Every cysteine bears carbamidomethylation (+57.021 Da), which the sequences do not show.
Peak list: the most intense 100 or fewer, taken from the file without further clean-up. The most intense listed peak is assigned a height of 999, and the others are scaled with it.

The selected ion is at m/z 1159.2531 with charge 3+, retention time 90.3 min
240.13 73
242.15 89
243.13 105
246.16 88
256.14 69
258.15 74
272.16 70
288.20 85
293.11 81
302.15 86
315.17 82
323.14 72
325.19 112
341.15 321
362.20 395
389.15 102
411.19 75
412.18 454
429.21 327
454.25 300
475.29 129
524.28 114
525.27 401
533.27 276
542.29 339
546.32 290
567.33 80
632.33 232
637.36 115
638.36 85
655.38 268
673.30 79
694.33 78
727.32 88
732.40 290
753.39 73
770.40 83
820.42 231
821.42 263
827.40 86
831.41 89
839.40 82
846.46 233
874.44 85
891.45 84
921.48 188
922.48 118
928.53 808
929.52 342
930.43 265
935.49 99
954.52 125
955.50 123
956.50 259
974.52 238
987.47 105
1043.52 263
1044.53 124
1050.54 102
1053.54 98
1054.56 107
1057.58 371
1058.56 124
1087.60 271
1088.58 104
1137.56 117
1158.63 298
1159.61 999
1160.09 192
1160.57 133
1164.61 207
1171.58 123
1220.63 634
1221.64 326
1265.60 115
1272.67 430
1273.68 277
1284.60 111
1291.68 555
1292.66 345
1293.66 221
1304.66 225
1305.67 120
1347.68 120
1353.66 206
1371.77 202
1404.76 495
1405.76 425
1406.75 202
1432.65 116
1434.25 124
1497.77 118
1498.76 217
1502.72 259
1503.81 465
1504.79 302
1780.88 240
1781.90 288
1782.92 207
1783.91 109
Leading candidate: QTQAIIDCIQESDWGNIVIAYEPVWAIGTGK (confidence 90%)
Modifications: only the fixed ones
Monoisotopic mass: 3474.7130 Da
Mass error: +7.0 ppm
Intensity explained: 46%
Bond coverage: 17 of 30
From protein: Triosephosphate isomerase (DPMN_130330, A0A9D4H4Y6)
Protein's organism: Dreissena polymorpha
Neutral mass: 3474.737 Da
Peaks accounted for:
m/z 362.20: y4+
m/z 475.29: y5+
m/z 546.32: y6+
m/z 732.40: y7+
m/z 928.53: y9+
m/z 1057.58: y10+
m/z 1220.63: y11+
m/z 1291.68: y12+
m/z 1404.76: y13+
m/z 1503.81: y14+
m/z 1353.66: y24++
m/z 429.21: b4+
m/z 542.29: b5+
m/z 655.38: b6+
m/z 770.40: b7+
m/z 930.43: b8+
m/z 1043.52: b9+
m/z 1171.58: b10+
m/z 341.15: b3-NH3+
m/z 411.19: b4-H2O+
m/z 412.18: b4-NH3+
m/z 524.28: b5-H2O+
m/z 525.27: b5-NH3+
m/z 637.36: b6-H2O+
m/z 753.39: b7-NH3+
m/z 242.15: IQ internal
m/z 293.11: YE internal
m/z 389.15: IDC internal
m/z 454.25: PVWA internal
m/z 567.33: PVWAI internal
m/z 638.36: b6-H2O+ 13C
m/z 1044.53: b9+ 13C
m/z 1221.64: y11+ 13C
m/z 1405.76: y13+ 13C
m/z 1406.75: y13+ 13C2

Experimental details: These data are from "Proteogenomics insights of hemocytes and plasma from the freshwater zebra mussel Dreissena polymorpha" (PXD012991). Taxon: Dreissena polymorpha. Digestion enzyme: trypsin. The peptides were measured on Q Exactive.